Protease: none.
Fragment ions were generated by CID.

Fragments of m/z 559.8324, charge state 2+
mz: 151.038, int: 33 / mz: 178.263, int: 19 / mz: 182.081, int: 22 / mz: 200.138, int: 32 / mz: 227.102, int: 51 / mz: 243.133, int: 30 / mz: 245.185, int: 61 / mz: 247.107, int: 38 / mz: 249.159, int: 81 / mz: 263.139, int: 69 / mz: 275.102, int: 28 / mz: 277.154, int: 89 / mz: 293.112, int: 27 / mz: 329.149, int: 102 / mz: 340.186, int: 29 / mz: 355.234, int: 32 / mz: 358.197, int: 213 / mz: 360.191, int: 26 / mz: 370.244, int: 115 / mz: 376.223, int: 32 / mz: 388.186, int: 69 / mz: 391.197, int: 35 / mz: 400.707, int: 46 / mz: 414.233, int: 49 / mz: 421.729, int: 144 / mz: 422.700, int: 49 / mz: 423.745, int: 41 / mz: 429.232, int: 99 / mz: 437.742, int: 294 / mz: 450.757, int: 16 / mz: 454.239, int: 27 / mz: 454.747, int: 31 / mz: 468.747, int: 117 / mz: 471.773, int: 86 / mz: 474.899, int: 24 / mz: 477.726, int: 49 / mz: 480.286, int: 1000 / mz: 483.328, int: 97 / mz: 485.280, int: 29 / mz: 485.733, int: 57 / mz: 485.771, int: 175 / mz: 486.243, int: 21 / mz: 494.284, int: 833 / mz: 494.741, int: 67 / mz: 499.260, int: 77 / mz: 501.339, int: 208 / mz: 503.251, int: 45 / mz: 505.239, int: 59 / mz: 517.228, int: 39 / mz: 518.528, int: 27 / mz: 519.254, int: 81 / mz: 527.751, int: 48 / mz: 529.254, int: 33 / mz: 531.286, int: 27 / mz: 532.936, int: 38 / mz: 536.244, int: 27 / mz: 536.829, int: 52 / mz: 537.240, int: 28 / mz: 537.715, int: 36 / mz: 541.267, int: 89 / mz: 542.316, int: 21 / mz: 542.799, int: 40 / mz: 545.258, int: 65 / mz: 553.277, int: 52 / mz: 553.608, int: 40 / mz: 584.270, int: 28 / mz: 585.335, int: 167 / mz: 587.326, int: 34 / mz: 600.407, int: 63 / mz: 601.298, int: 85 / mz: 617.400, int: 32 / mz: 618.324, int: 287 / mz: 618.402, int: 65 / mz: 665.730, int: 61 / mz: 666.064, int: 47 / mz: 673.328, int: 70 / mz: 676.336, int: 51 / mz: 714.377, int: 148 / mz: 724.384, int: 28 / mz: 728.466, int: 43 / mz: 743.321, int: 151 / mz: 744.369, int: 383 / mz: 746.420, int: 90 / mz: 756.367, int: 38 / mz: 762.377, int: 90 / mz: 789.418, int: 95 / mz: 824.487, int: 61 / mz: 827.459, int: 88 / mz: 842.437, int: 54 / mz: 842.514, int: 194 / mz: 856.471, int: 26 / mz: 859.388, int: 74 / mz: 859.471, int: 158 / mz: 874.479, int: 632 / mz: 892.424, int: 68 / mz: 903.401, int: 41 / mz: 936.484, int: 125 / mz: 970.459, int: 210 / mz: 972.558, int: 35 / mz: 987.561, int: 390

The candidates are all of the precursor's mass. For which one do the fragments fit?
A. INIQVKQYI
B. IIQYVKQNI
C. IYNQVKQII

IYNQVKQII, choice C. The number of matched b and y ions is 3 for A, 3 for B and 14 for C.

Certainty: high, 99%
Assigned peaks:
245.19	y2
249.16	a2
277.15	b2
355.23	y3-18
370.24	int(KQI)
391.20	b3
429.23	b7-17^2
437.74	b7^2
483.33	y4-18
485.28	b8-18^2
485.77	b8-17^2
494.28	b8^2
501.34	y4
505.24	int(YNQV)
519.25	b4
600.41	y5
601.30	b5-17
618.32	b5
728.47	y6
746.42	b6
842.51	y7
856.47	b7-18
874.48	b7
987.56	b8
Likely co-fragmented peptide: EYLERAPEL [z=2] - b2 293.11, y3 358.20, y5 585.34, y6 714.38, b6 762.38, y7 827.46